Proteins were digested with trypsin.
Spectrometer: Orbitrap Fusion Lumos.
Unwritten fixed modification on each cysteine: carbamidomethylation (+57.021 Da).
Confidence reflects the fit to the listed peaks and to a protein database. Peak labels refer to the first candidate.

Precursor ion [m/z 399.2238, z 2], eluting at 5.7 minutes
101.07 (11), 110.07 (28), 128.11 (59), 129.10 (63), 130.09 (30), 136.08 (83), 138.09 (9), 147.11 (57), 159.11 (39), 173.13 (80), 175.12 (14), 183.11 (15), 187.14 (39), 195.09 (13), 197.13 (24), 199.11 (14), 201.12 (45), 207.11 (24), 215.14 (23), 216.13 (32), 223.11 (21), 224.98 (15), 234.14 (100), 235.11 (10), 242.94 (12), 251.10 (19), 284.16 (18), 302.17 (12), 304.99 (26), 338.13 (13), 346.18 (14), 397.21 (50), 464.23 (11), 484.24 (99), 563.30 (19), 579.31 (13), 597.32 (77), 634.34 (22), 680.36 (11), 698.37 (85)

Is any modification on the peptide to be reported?
No, nothing to report.

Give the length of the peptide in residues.
The peptide is 7 residues long.

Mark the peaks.
147.11 [y1]; 234.14 [y2]; 397.21 [y3]; 484.24 [y4]; 597.32 [y5]; 698.37 [y6]; 201.12 [b2]; 129.10 [y1-18]; 130.09 [y1-17]; 216.13 [y2-18]; 579.31 [y5-18]; 680.36 [y6-18]; 183.11 [b2-18]; 173.13 [a2]; 187.14 [int TL-28]; 197.13 [int TL-18]; 215.14 [int TL]; 223.11 [int SY-28]; 251.10 [int SY]; 284.16 [int TLS-18]; 302.17 [int TLS]; 338.13 [int SYS]; 136.08 [Imm-Y]

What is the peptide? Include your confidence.
VTLSYSK (0.99)

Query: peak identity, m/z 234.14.
The identity of the m/z 234.14 peak is y2: the last 2 residues (SK), charge 1+.

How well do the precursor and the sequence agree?
The m/z should be 399.2238 in theory, so the error is 0.0 ppm.